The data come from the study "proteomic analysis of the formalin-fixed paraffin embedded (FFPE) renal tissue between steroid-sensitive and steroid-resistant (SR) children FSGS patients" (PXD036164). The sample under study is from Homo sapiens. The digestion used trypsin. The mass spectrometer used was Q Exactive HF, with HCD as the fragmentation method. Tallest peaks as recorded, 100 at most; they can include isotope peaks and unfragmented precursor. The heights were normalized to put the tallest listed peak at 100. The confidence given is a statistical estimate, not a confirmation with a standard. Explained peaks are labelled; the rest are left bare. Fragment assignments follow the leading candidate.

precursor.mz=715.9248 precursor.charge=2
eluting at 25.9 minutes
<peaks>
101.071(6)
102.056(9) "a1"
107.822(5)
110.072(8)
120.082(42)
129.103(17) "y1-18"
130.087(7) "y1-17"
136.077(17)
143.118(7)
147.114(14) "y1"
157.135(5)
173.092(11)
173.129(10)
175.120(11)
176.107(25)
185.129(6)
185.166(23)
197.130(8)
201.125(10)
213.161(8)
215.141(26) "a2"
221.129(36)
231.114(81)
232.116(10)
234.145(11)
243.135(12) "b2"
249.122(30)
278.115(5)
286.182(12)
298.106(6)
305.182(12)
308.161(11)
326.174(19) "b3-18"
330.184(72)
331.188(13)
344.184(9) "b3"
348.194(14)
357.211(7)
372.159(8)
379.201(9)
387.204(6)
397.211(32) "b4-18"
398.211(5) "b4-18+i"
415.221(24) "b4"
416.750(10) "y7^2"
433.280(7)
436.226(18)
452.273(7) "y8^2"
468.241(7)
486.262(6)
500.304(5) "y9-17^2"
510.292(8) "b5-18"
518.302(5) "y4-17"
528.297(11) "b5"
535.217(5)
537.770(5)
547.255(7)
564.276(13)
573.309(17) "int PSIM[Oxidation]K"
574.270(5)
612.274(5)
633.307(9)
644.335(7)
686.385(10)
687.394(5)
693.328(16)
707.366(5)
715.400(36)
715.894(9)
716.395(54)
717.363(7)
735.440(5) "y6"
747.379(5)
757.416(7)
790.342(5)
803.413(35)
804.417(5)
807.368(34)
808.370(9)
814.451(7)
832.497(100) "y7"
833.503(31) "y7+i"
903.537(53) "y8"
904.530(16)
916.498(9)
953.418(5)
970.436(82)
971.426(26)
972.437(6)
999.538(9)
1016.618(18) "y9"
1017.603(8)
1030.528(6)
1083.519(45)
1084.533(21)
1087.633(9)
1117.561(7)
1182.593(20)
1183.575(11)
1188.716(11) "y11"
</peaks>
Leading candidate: EITALAPSIM[Oxidation]KIK (99%)
Mods: oxidation on M10 | Elemental formula: C64H115N15O19S | Error: +9.5 ppm | Share of listed intensity explained: 28% | Neutral mass: 1429.835 Da | Residues the ladder does not order: E1-I2, S8-I12